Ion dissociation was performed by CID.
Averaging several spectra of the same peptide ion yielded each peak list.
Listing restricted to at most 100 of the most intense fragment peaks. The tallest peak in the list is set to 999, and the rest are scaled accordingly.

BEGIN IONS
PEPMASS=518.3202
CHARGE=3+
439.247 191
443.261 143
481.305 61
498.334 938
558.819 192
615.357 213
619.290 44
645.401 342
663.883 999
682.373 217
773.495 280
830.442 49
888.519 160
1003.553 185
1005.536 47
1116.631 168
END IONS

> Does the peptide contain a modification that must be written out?
No, there is none to report.

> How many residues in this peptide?
It contains 13 residues.

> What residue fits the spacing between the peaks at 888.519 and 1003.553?
The difference is 115.034, which corresponds to aspartate (D), residue mass 115.027.

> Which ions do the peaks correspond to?
498.334,y(4)
645.401,y(5)
773.495,y(6)
888.519,y(7)
1003.553,y(8)
1116.631,y(9)
558.819,y(9)++
615.357,y(10)++
663.883,y(11)++
481.305,y(4)-NH3
439.247,int(PLLD)
682.373,int(PLLDDK)

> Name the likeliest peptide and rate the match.
LIPLLDDKFPLIR
Confidence: 99%